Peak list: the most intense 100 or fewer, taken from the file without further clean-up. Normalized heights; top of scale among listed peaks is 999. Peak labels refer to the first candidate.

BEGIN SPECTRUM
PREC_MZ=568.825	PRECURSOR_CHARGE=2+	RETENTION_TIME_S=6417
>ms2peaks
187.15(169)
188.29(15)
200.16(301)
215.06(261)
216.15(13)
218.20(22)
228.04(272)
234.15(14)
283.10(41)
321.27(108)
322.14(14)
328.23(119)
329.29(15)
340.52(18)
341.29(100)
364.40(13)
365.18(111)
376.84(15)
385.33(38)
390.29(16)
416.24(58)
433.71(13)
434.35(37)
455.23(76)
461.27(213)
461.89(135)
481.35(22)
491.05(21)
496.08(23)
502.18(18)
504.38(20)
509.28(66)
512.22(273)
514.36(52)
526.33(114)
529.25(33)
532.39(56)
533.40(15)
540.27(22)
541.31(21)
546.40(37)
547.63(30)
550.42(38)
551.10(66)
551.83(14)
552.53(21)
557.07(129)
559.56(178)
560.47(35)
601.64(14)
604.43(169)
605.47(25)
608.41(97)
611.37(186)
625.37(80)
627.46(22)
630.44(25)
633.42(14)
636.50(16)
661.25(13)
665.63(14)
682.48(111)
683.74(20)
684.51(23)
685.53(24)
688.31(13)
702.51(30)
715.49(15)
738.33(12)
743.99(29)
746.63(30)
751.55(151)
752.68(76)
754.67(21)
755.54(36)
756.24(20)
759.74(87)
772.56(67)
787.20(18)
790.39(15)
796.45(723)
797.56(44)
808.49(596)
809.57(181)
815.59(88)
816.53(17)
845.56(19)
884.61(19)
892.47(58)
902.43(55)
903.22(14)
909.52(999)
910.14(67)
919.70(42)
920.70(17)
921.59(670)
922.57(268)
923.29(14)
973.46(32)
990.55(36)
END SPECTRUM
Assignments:
* 200.16 = a2
* 218.20 = y2
* 228.04 = b2
* 341.29 = b3
* 365.18 = y3
* 455.23 = b4
* 509.28 = b5-NH3
* 512.22 = y4
* 526.33 = b5
* 608.41 = b6-NH3
* 611.37 = y5
* 625.37 = b6
* 682.48 = y6
* 772.56 = b7
* 796.45 = y7
* 797.56 = y7 iso1
* 892.47 = y8-NH3
* 902.43 = b8-NH3
* 909.52 = y8
* 973.46 = b9-NH3
* 990.55 = b9
Proposed peptide: [Carbamidomethyl]-GLINAVFFAK
P(correct): 0.45
Measured neutral mass: 1135.635 Da

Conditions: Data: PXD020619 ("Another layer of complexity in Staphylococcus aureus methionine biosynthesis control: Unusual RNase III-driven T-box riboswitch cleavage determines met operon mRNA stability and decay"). Origin (species): Staphylococcus aureus subsp. aureus str. Newman. Sample details: strain: Newman; material: cells; medium: chemically defined medium without methionine; treatment: methionine addition after methionine deprivation; dose: 10 mM methionine; time: 240 min after methionine addition; method: Orbitrap Elite, label-free. Protease: trypsin. Tandem mass spectra were obtained by CID. Expect fragment mass errors of up to 0.5 m/z.